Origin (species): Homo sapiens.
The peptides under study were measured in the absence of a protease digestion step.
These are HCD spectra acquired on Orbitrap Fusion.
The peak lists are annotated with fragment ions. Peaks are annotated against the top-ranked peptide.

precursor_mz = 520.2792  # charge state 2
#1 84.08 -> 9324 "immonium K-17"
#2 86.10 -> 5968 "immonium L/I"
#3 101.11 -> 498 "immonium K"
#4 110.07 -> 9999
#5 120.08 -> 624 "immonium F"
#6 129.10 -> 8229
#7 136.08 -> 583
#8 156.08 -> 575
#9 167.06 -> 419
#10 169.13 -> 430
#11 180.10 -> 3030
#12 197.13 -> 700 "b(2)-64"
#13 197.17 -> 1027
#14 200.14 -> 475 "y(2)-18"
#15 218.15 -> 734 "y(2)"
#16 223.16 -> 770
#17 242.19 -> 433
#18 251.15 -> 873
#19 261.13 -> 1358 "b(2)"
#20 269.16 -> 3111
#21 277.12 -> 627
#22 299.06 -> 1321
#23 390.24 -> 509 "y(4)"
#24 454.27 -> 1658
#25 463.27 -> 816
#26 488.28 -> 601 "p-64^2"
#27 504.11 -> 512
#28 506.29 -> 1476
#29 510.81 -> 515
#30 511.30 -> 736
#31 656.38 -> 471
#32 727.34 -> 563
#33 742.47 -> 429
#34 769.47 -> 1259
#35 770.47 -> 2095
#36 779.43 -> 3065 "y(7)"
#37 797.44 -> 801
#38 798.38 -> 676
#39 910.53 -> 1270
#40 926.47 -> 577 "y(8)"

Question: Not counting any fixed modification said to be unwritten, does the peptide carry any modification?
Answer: Yes, as follows: oxidation on M2.

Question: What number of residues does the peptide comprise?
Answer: Number of residues: 9.

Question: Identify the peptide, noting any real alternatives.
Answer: LM(+15.99)FEITAKA (confidence 99%)

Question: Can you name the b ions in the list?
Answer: b2.